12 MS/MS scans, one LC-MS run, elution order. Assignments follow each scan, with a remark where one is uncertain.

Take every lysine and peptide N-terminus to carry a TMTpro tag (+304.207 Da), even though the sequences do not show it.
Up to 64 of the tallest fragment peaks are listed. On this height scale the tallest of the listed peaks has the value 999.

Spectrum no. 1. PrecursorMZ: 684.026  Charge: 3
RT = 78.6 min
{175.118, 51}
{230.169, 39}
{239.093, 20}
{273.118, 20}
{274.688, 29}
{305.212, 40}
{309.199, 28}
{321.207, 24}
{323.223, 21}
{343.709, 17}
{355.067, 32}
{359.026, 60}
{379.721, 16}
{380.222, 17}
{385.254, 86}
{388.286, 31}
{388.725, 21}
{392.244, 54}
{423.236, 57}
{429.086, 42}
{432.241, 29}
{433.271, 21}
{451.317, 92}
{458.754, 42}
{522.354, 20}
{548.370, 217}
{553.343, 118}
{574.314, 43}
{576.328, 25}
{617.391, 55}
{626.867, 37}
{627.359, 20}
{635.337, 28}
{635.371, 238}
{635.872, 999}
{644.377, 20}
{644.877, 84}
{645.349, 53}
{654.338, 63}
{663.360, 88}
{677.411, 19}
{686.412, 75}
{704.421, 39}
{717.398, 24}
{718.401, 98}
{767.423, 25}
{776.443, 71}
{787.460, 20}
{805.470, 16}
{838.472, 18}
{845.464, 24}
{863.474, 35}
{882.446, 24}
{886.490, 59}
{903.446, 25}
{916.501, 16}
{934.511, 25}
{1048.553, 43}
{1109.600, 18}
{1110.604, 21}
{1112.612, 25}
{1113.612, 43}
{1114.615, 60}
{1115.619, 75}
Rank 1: SPSSLSANVTSS(ph)PK - very strong
Chemical formula: C72[13C]14H147N18[15N]4O32P
Interpreted peaks:
| m/z | ion |
|---|---|
| 548.370 | y2 |
| 451.317 | y1 |
| 663.360 | b4 |
| 776.443 | b5 |
| 617.391 | y3-H3PO4 |
| 392.244 | b1 |
| 645.349 | b4-H2O |
| 1048.553 | b8 |
| 305.212 | intact tag |
| 704.421 | y4-H3PO4 |
| 863.474 | b6 |
| 274.688 | y2^2+ |
| 309.199 | y3-H3PO4^2+ |
| 934.511 | b7 |
| 576.328 | b3 |
| 903.446 | y5 |
| 845.464 | b6-H2O |
| 273.118 | int SAN |
| 916.501 | b7-H2O |
| 805.470 | y5-H3PO4 |

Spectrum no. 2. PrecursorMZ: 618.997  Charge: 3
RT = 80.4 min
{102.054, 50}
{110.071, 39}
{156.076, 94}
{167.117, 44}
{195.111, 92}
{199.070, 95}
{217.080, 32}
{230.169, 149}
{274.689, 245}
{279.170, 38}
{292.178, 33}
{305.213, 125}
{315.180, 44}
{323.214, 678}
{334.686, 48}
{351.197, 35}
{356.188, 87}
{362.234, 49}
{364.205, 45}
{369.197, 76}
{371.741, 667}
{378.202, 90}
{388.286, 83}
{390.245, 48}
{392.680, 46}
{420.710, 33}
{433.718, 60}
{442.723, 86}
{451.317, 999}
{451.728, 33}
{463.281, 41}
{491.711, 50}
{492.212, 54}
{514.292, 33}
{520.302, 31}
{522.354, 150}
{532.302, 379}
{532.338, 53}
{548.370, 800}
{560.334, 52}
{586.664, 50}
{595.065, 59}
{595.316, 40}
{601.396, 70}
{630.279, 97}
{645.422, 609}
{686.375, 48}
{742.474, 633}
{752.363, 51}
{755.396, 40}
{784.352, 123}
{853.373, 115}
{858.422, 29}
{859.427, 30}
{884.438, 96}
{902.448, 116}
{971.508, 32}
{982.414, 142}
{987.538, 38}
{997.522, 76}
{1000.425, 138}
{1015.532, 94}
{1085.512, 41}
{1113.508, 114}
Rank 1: GTS(ph)PGSELPPPK - very strong
Chemical formula: C67[13C]14H134N15[15N]4O27P
Interpreted peaks:
| m/z | ion |
|---|---|
| 451.317 | y1 |
| 548.370 | y2 |
| 323.214 | y3^2+ |
| 371.741 | y4^2+ |
| 742.474 | y4 |
| 645.422 | y3 |
| 532.302 | b3-H3PO4 |
| 274.689 | y2^2+ |
| 982.414 | b7-H2O |
| 1000.425 | b7 |
| 305.213 | intact tag |
| 784.352 | b5 |
| 902.448 | b7-H3PO4 |
| 853.373 | b6-H2O |
| 1113.508 | b8 |
| 630.279 | b3 |
| 199.070 | int SE-H2O |
| 1015.532 | b8-H3PO4 |
| 195.111 | int PP |
| 102.054 | imm. E |
| 362.234 | b1 |
| 686.375 | b5-H3PO4 |
| 167.117 | int PP-CO |
| 463.281 | b2 |
| 1085.512 | a8 |
| 217.080 | int SE |

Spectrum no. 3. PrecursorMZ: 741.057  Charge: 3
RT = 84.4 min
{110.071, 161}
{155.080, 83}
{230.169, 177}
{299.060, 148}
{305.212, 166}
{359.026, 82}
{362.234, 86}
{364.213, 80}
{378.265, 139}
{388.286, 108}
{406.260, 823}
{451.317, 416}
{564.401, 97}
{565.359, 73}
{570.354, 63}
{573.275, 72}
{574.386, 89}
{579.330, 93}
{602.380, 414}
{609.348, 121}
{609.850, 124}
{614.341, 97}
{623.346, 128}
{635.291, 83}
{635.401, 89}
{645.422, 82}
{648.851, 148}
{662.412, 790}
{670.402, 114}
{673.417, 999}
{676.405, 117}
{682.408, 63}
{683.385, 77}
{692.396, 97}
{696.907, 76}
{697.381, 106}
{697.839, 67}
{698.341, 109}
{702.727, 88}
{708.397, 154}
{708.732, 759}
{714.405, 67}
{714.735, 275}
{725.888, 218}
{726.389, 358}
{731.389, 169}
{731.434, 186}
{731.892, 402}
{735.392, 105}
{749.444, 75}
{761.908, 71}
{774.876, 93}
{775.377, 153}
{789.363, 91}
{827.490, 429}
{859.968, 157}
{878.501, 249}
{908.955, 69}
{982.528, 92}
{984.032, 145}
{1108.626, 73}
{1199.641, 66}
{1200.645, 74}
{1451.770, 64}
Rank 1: TPVAPGPPSHFS(ph)PNK - very strong
Chemical formula: C86[13C]14H156N21[15N]4O29P
Interpreted peaks:
| m/z | ion |
|---|---|
| 673.417 | b4 |
| 406.260 | b1 |
| 662.412 | y3 |
| 827.490 | b6 |
| 451.317 | y1 |
| 602.380 | b3 |
| 726.389 | y11-H3PO4^2+ isotope |
| 878.501 | y5-H3PO4 |
| 725.888 | y11-H3PO4^2+ |
| 731.434 | y4-H3PO4 |
| 731.389 | b12-H3PO4^2+ |
| 305.212 | intact tag |
| 110.071 | imm. H |
| 708.397 | precursor-H3PO4^3+ |
| 775.377 | y11^2+ isotope |
| 648.851 | y9-H3PO4^2+ |
| 378.265 | a1 |
| 623.346 | b10^2+ |
| 698.341 | y9^2+ isotope |
| 614.341 | b10-H2O^2+ |
| 774.876 | y11^2+ |
| 574.386 | a3 |
| 155.080 | int PG |
| 645.422 | a4 |
| 1200.645 | y8-H3PO4 isotope |
| 565.359 | y2 |
| 1108.626 | b9 |
| 573.275 | int PGPPSH |
| 697.839 | y9^2+ |
| 1199.641 | y8-H3PO4 |

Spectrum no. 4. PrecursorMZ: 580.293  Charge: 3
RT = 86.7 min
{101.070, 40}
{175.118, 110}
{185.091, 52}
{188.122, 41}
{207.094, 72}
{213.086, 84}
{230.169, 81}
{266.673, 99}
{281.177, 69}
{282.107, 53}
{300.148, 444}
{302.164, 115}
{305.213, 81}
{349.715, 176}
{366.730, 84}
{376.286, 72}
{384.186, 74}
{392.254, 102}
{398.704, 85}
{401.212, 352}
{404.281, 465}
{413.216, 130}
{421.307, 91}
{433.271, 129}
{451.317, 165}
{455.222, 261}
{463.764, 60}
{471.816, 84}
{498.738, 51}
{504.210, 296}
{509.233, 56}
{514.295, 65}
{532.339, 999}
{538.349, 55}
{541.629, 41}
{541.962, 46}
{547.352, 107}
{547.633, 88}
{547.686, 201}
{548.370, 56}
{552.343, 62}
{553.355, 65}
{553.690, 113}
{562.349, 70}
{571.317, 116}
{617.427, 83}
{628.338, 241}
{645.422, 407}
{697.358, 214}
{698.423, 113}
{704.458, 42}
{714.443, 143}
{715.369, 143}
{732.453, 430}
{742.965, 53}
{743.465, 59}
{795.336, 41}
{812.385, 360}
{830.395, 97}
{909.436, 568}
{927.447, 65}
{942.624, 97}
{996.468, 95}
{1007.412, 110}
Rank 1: VQISPDS(ph)GGLPER - strong
Chemical formula: C65[13C]7H121N18[15N]2O27P
Interpreted peaks:
| m/z | ion |
|---|---|
| 532.339 | b2 |
| 909.436 | y9-H3PO4 |
| 404.281 | b1 |
| 732.453 | b4 |
| 645.422 | b3 |
| 812.385 | y8-H3PO4 |
| 401.212 | y3 |
| 504.210 | y9^2+ |
| 455.222 | y9-H3PO4^2+ |
| 628.338 | y6 |
| 697.358 | y7-H3PO4 |
| 714.443 | b4-H2O |
| 571.317 | y5 |
| 1007.412 | y9 |
| 175.118 | y1 |
| 996.468 | y10-H3PO4 |
| 547.633 | precursor-H3PO4^3+ |
| 213.086 | int PD |
| 617.427 | a3 |
| 305.213 | intact tag |
| 384.186 | y3-NH3 |
| 376.286 | a1 |
| 514.295 | y4 |
| 185.091 | int SP |
| 498.738 | y10-H3PO4^2+ |
| 704.458 | a4 |
| 795.336 | y7 |
| 101.070 | imm. Q |

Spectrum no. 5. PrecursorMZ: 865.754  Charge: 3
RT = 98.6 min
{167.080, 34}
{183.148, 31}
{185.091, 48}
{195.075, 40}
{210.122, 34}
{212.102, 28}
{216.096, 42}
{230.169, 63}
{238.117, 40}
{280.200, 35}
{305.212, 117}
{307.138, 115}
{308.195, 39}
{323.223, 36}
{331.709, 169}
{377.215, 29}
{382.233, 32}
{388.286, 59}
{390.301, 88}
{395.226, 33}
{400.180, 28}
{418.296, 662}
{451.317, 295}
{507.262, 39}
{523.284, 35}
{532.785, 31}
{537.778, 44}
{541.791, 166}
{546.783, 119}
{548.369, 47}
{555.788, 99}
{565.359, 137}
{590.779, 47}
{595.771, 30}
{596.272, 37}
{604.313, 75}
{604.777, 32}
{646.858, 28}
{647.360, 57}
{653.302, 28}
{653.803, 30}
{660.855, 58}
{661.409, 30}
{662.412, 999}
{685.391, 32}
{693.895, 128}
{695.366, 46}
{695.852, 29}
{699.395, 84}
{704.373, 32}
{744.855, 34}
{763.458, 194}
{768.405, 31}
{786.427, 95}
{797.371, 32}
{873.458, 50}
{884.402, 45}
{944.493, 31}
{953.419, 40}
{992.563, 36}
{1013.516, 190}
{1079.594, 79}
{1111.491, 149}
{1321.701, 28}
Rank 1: LPS(ph)DSSAS(ph)PPLSQTTPNK - strong
Chemical formula: C93[13C]14H179N23[15N]4O42P2
Interpreted peaks:
| m/z | ion |
|---|---|
| 662.412 | y3 |
| 418.296 | b1 |
| 451.317 | y1 |
| 763.458 | y4 |
| 331.709 | y3^2+ |
| 1111.491 | b8-H3PO4 |
| 565.359 | y2 |
| 693.895 | y10^2+ |
| 305.212 | intact tag |
| 786.427 | b5-H3PO4 |
| 390.301 | a1 |
| 699.395 | b4-H3PO4 |
| 1079.594 | y7 |
| 873.458 | b6-H3PO4 |
| 884.402 | b5 |
| 216.096 | int SQ |
| 953.419 | b6-H2O |
| 308.195 | int PPL |
| 992.563 | y6 |
| 523.284 | int PPLSQ |
| 395.226 | int PPLS |
| 797.371 | b4 |
| 382.233 | y4^2+ |
| 944.493 | b7-H3PO4 |
| 212.102 | int PN |

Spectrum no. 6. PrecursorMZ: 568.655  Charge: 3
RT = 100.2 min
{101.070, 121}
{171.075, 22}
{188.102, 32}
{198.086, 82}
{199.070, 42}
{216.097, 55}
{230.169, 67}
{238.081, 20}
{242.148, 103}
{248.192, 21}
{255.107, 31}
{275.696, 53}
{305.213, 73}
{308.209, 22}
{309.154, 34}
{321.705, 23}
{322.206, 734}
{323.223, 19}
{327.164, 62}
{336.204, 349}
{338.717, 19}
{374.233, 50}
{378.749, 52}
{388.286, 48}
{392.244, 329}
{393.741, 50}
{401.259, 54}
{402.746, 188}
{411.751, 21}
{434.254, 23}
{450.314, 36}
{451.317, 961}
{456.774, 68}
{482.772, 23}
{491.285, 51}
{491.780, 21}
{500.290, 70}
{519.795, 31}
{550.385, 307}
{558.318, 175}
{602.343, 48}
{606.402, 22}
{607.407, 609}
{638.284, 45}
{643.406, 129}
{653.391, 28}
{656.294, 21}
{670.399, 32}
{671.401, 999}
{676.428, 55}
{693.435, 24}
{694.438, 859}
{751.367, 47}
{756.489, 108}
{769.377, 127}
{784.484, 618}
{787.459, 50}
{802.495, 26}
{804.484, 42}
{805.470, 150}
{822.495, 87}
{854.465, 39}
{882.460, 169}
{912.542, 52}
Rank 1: S(ph)PSLLQSGVK - moderate; or SPS(ph)LLQSGVK - very weak
The peaks do not settle the modification site.
Interpreted peaks under the best match:
| m/z | ion |
|---|---|
| 671.401 | b4-H3PO4 |
| 451.317 | y1 |
| 694.438 | y4 |
| 784.484 | b5-H3PO4 |
| 607.407 | y3 |
| 550.385 | y2 |
| 402.746 | y5-H2O^2+ |
| 558.318 | b3-H3PO4 |
| 882.460 | b5 |
| 805.470 | y5-NH3 |
| 769.377 | b4 |
| 101.070 | imm. Q |
| 242.148 | int LQ |
| 822.495 | y5 |
| 198.086 | int QS-H2O |
| 305.213 | intact tag |
| 676.428 | y4-H2O |
| 216.097 | int QS |
| 275.696 | y2^2+ |
| 912.542 | b6-H3PO4 |
| 751.367 | b4-H2O |
| 638.284 | b3-H2O |
| 804.484 | y5-H2O |
| 854.465 | a5 |
| 188.102 | int QS-CO |
| 411.751 | y5^2+ |
| 656.294 | b3 |
| 338.717 | y4-H2O^2+ |

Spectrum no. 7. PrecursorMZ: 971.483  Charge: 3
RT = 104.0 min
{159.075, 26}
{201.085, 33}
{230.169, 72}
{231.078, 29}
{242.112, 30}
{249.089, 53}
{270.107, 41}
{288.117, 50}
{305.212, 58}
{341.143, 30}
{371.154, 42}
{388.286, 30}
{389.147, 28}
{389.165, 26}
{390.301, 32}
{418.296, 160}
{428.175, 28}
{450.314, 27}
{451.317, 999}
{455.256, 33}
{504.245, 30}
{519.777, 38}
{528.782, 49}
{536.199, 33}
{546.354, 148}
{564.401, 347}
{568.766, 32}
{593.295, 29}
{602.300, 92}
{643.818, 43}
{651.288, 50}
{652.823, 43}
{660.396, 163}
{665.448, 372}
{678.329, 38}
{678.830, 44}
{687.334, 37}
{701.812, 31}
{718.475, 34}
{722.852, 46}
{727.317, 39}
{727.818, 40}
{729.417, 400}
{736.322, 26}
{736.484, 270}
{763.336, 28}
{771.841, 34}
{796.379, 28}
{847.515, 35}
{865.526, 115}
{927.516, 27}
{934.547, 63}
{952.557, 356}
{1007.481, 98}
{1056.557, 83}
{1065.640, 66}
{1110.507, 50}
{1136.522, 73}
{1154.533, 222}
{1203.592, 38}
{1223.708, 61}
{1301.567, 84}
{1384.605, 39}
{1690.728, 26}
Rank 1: LQNS(ph)PTEM(ox)TSAEGTISEATIK - very strong
Chemical formula: C107[13C]14H205N26[15N]4O47PS
Interpreted peaks:
| m/z | ion |
|---|---|
| 451.317 | y1 |
| 729.417 | b4-H3PO4 |
| 665.448 | y3 |
| 952.557 | y6 |
| 564.401 | y2 |
| 736.484 | y4 |
| 1154.533 | b7 |
| 660.396 | b3 |
| 418.296 | b1 |
| 546.354 | b2 |
| 865.526 | y5 |
| 1007.481 | b6-H2O |
| 1301.567 | b8 |
| 1056.557 | b7-H3PO4 |
| 1136.522 | b7-H2O |
| 1065.640 | y7 |
| 934.547 | y6-H2O |
| 1223.708 | y9 |
| 305.212 | intact tag |
| 249.089 | int M(ox)T |
| 288.117 | int SAE |
| 270.107 | int SAE-H2O |
| 1384.605 | b9-H2O |
| 1203.592 | b8-H3PO4 |
| 847.515 | y5-H2O |
| 718.475 | y4-H2O |
| 201.085 | int AE |
| 390.301 | a1 |
| 231.078 | int M(ox)T-H2O |
| 927.516 | b6-H3PO4 |
| 159.075 | int SA |
| 389.165 | int TSAE |

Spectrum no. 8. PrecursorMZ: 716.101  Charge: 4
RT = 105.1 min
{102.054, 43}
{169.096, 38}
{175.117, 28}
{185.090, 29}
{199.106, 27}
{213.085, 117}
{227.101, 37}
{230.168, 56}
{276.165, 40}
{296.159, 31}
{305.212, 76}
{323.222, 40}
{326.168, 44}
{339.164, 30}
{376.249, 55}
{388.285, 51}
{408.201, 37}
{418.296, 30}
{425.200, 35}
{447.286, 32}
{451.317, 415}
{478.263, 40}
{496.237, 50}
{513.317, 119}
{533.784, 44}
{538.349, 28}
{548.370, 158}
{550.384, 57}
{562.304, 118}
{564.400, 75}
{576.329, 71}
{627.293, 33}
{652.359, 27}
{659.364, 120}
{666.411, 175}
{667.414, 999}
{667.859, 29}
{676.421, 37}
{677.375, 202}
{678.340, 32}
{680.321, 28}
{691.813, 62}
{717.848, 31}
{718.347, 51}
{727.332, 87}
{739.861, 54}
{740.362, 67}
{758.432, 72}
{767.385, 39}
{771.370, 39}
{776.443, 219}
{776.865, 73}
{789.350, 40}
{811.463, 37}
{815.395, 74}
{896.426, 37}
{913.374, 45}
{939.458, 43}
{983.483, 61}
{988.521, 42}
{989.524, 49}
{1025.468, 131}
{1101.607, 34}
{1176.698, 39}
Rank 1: AAETVPDLPSPPTEAPAPASNTS(ph)TR - weak; or AAETVPDLPSPPTEAPAPAS(ph)NTSTR - very weak; or AAETVPDLPSPPTEAPAPASNT(ph)STR - very weak
The peaks do not settle the modification site.
Interpreted peaks under the best match:
| m/z | ion |
|---|---|
| 776.443 | b5 |
| 677.375 | b4 |
| 659.364 | b4-H2O |
| 305.212 | intact tag |
| 815.395 | y8-H3PO4 |
| 758.432 | b5-H2O |
| 576.329 | b3 |
| 740.362 | y15-H3PO4^2+ isotope |
| 983.483 | y10-H3PO4 |
| 376.249 | b1 |
| 739.861 | y15-H3PO4^2+ |
| 718.347 | y7-H3PO4 |
| 496.237 | int PPTEA |
| 989.524 | b7 isotope |
| 913.374 | y8 |
| 326.168 | int PDL |
| 102.054 | imm. E |
| 988.521 | b7 |
| 276.165 | y2 |
| 408.201 | y8-H3PO4^2+ |
| 425.200 | int PPTE |
| 1101.607 | b8 |
| 447.286 | b2 |
| 296.159 | int PPT |
| 175.117 | y1 |

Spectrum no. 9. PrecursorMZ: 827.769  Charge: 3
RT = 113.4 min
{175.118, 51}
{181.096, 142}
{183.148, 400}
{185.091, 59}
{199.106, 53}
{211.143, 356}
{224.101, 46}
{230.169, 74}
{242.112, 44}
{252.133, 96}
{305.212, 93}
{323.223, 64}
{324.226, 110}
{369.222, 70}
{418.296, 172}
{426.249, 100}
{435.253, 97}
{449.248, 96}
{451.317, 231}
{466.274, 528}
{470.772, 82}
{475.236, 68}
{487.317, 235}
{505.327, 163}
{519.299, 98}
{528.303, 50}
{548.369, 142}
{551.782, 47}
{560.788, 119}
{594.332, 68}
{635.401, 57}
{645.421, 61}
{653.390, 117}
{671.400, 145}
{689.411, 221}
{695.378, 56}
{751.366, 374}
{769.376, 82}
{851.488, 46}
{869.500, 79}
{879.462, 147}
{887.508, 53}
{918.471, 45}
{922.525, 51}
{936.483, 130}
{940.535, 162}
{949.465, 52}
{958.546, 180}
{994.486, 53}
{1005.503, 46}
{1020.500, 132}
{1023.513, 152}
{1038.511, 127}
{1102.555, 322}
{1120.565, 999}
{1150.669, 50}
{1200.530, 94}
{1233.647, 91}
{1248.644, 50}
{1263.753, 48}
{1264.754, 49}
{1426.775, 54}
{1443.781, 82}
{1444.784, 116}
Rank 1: LSPS(ph)PTAPILPSGPSTQPPPR - moderate; or LS(ph)PSPTAPILPSGPSTQPPPR - very weak
The peaks do not settle the modification site.
Interpreted peaks under the best match:
| m/z | ion |
|---|---|
| 1120.565 | y11 |
| 466.274 | y4 |
| 183.148 | int PI-CO |
| 751.366 | b4-H2O |
| 211.143 | int PI |
| 1102.555 | y11-H2O |
| 487.317 | b2-H2O |
| 418.296 | b1 |
| 505.327 | b2 |
| 940.535 | b7-H3PO4 |
| 1023.513 | y10 |
| 879.462 | y8 |
| 671.400 | b4-H3PO4 |
| 181.096 | int PT-H2O |
| 1020.500 | b7-H2O |
| 936.483 | y9 |
| 1038.511 | b7 |
| 560.788 | y11^2+ |
| 1444.784 | y14 isotope |
| 324.226 | int PIL |
| 449.248 | y4-NH3 |
| 305.212 | intact tag |
| 1233.647 | y12 |
| 769.376 | b4 |
| 1443.781 | y14 |
| 869.500 | b6-H3PO4 |
| 369.222 | y3 |
| 594.332 | y5 |
| 185.091 | int SP |
| 695.378 | y6 |
| 199.106 | int PT |
| 949.465 | b6-H2O |
| 175.118 | y1 |
| 1150.669 | b9-H3PO4 |
| 1248.644 | b9 |
| 1264.754 | b10-H3PO4 isotope |
| 1263.753 | b10-H3PO4 |
| 551.782 | y11-H2O^2+ |
| 1005.503 | y10-H2O |
| 224.101 | int PSG-H2O |
| 918.471 | y9-H2O |
| 242.112 | int PSG |

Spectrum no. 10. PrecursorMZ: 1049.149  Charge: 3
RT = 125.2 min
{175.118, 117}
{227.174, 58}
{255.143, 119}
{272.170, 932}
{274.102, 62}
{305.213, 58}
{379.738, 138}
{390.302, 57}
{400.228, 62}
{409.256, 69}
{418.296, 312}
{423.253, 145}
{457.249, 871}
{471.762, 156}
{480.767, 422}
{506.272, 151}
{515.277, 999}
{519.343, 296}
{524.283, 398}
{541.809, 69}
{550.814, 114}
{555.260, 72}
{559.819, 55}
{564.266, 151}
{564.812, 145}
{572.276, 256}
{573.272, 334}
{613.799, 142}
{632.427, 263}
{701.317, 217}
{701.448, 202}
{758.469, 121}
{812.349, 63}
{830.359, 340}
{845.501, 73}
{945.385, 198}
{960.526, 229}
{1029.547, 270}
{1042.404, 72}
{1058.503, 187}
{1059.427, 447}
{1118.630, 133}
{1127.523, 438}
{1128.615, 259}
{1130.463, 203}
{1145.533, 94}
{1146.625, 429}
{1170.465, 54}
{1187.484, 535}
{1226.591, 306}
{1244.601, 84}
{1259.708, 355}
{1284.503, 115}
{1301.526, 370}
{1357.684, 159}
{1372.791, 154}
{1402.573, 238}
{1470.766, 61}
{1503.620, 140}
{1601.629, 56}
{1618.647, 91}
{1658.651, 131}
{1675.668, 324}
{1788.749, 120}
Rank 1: LTLS(ph)GSDSVILGDTTNGANDEEDGQPR - strong; or LTLSGS(ph)DSVILGDTTNGANDEEDGQPR - very weak
The peaks do not settle the modification site.
Chemical formula: C119[13C]7H207N34[15N]2O55P
Interpreted peaks under the best match:
| m/z | ion |
|---|---|
| 272.170 | y2 |
| 457.249 | y4 |
| 1187.484 | y11 |
| 1059.427 | y9 |
| 1127.523 | b8-H2O |
| 1146.625 | b9-H3PO4 |
| 1301.526 | y12 |
| 1259.708 | b10-H3PO4 |
| 830.359 | y7 |
| 1675.668 | y16 |
| 418.296 | b1 |
| 1226.591 | b9-H2O |
| 519.343 | b2 |
| 632.427 | b3 |
| 572.276 | y5 |
| 1402.573 | y13 |
| 960.526 | b7-H3PO4 |
| 701.317 | y6 |
| 1130.463 | y10 |
| 701.448 | b4-H3PO4 |
| 945.385 | y8 |
| 1058.503 | b7 |
| 1357.684 | b10 |
| 1372.791 | b11-H3PO4 |
| 1503.620 | y14 |
| 1658.651 | y16-NH3 |
| 758.469 | b5-H3PO4 |
| 1788.749 | y17 |
| 255.143 | y2-NH3 |
| 175.118 | y1 |
| 1284.503 | y12-NH3 |
| 1145.533 | b8 |
| 1618.647 | y15 |
| 1244.601 | b9 |
| 845.501 | b6-H3PO4 |
| 1042.404 | y9-NH3 |
| 812.349 | y7-H2O |
| 274.102 | int GDT |
| 400.228 | y3 |
| 1470.766 | b11 |
| 305.213 | intact tag |
| 227.174 | int IL |
| 390.302 | a1 |
| 1601.629 | y15-NH3 |
| 1170.465 | y11-NH3 |

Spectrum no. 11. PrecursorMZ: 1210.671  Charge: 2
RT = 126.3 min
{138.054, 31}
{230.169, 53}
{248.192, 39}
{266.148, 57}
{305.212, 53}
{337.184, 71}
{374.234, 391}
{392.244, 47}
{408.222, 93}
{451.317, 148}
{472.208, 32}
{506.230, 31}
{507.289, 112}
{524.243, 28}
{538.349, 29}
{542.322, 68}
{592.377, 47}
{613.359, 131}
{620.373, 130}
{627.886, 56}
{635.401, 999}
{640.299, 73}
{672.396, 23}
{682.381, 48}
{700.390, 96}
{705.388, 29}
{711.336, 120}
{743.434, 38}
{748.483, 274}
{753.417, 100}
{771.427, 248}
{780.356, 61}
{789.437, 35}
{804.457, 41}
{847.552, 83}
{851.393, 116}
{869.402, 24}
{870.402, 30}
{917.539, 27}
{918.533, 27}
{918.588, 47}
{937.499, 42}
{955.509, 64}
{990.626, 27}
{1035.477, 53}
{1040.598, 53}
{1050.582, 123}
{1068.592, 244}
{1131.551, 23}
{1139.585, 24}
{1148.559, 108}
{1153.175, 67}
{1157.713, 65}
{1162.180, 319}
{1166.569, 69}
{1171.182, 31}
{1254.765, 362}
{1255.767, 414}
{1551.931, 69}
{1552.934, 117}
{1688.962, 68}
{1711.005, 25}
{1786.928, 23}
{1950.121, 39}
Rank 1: S(ph)PAASAPSLPPAAAVLPSK - very strong
Chemical formula: C94[13C]14H181N22[15N]4O33P
Interpreted peaks:
| m/z | ion |
|---|---|
| 635.401 | y3 |
| 1255.767 | y10 isotope |
| 1254.765 | y10 |
| 748.483 | y4 |
| 771.427 | b6-H3PO4 |
| 1068.592 | b9-H3PO4 |
| 451.317 | y1 |
| 613.359 | b4-H3PO4 |
| 711.336 | b4 |
| 1552.934 | y13 isotope |
| 851.393 | b6-H2O |
| 507.289 | int PPAAAV |
| 1148.559 | b9-H2O |
| 700.390 | b5-H3PO4 |
| 408.222 | int PPAAA |
| 847.552 | y5 |
| 640.299 | b3 |
| 337.184 | int PPAA |
| 1166.569 | b9 |
| 1551.931 | y13 |
| 542.322 | b3-H3PO4 |
| 1157.713 | y9 |
| 955.509 | b8-H3PO4 |
| 780.356 | b5-H2O |
| 266.148 | int PPA |
| 627.886 | y10^2+ |
| 305.212 | intact tag |
| 1035.477 | b8-H2O |
| 918.588 | y6 |
| 472.208 | b1 |
| 538.349 | y2 |
| 917.539 | y17-H2O^2+ |
| 869.402 | b6 |

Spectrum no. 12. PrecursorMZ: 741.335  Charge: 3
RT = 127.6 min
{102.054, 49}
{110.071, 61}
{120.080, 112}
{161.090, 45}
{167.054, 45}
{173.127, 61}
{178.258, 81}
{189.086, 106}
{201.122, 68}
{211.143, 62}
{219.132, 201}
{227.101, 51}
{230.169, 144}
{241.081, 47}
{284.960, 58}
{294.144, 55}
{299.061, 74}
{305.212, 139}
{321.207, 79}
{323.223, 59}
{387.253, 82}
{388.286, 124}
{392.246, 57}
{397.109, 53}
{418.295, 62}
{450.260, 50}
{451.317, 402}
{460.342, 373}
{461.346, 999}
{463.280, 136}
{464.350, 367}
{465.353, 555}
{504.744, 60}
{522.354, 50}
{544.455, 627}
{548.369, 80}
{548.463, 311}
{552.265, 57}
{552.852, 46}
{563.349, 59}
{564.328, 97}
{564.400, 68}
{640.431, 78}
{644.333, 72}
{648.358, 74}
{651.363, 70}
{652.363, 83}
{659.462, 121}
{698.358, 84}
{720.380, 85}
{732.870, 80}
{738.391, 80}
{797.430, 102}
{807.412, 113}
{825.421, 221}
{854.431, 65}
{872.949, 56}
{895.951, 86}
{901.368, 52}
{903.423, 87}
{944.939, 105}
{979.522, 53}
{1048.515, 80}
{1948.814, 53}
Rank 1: SATSSSPGS(ph)PIHS(ph)LETSL - very weak; or SATSSSPGS(ph)PLHS(ph)LETSL - very weak; or SATSSSPGS(ph)PIHSLET(ph)SL - very weak
Interpreted peaks under the best match:
| m/z | ion |
|---|---|
| 825.421 | b6 |
| 219.132 | y2 |
| 305.212 | intact tag |
| 463.280 | b2 |
| 807.412 | b6-H2O |
| 797.430 | a6 |
| 564.328 | b3 |
| 720.380 | b5-H2O |
| 698.358 | b12-H3PO4^2+ |
| 738.391 | b5 |
| 1048.515 | b9-H3PO4 |
| 651.363 | b4 |
| 201.122 | y2-H2O |
| 110.071 | imm. H |
| 392.246 | b1 |
| 102.054 | imm. E |

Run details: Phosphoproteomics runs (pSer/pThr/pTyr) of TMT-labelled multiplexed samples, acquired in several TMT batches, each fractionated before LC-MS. Protein digestion was performed with trypsin. For these spectra the fragmentation method was HCD.